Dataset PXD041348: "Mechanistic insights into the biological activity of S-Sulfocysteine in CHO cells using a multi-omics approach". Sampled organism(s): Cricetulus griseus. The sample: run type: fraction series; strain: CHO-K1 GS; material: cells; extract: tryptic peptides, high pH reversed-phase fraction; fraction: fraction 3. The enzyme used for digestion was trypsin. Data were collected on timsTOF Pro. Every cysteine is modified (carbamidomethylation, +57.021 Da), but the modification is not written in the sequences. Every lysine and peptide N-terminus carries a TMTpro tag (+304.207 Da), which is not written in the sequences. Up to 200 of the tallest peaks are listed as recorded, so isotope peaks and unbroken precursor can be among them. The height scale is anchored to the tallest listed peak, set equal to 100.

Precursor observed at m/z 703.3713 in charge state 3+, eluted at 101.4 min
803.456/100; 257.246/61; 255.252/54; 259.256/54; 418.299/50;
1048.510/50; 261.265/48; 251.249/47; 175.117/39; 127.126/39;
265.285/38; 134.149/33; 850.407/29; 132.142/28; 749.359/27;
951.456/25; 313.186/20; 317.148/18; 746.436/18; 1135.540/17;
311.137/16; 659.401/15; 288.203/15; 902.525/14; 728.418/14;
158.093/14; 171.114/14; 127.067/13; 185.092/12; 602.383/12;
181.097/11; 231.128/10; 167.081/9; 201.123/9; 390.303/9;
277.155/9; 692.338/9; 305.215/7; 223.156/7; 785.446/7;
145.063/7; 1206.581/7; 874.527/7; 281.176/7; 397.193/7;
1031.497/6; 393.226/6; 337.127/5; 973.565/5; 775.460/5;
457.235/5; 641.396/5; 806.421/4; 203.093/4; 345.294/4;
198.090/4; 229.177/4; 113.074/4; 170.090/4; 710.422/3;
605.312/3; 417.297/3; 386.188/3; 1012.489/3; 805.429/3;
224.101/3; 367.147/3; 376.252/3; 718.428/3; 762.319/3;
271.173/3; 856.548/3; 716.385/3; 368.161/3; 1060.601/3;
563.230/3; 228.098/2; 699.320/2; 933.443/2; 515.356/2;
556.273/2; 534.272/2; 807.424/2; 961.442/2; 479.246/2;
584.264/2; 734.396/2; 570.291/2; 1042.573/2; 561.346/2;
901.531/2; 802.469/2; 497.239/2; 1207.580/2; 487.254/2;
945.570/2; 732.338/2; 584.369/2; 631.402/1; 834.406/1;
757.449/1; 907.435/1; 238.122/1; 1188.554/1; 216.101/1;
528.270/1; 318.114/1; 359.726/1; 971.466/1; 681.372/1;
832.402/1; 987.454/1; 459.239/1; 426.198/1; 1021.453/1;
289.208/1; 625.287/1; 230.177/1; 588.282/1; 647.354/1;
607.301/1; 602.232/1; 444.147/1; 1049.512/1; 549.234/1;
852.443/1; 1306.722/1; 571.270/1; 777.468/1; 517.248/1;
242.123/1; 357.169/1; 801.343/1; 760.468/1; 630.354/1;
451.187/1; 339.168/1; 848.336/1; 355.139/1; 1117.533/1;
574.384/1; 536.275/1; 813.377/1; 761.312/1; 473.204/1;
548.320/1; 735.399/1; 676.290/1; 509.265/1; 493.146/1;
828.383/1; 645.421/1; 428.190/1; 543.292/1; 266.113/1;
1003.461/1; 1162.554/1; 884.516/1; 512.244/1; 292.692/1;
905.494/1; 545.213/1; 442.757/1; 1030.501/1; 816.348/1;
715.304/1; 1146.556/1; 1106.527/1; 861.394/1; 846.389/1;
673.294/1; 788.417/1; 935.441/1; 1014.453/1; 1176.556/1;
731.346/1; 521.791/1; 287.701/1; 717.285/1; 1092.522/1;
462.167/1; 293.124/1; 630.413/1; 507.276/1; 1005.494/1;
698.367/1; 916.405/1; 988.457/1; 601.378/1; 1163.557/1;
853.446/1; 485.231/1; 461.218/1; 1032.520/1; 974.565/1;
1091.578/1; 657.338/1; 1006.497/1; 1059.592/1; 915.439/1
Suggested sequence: LPSGSGVASPTTGSAMDIR (very strong, 99%)
Mass error: +0.8 ppm | Explained intensity: 53% | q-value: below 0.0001 | Order taken from the database: M16-D17
Fragment ions: reporter ion 127.126, reporter ion 132.142, reporter ion 134.149, y1-NH3+ 158.093, internal PS-H2O 167.081, internal VA 171.114, y1+ 175.117, internal PS 185.092, y2-NH3+ 271.173, y2+ 288.203, y2+ M+1 289.208, whole tag 305.215, internal TGSA 317.148, internal AMD 318.114, a1+ 390.303, b1+ 418.299, b2+ 515.356, y4-NH3+ 517.248, y4+ 534.272, a3+ 574.384, b3-H2O+ 584.369, y5-NH3+ 588.282, b3+ 602.383, y5+ 605.312, b4-H2O+ 641.396, b4+ 659.401, y6+ 692.338, b5-H2O+ 728.418, y7-H2O+ 731.346, y7-NH3+ 732.338, b5+ 746.436, y7+ 749.359, a6+ 775.460, b6-H2O+ 785.446, b6+ 803.456, y8-H2O+ 832.402, y8+ 850.407, a7+ 874.527, b7-H2O+ 884.516, b7+ 902.525, y9-H2O+ 933.443, a8+ 945.570, y9+ 951.456, b8+ 973.565, b8+ M+1 974.565, y10-H2O+ 1030.501, b9-H2O+ 1042.573, y10+ 1048.510, y10+ M+1 1049.512, b9+ 1060.601, y11-H2O+ 1117.533, y11+ 1135.540, y12-H2O+ 1188.554, y12+ 1206.581, y12+ M+1 1207.580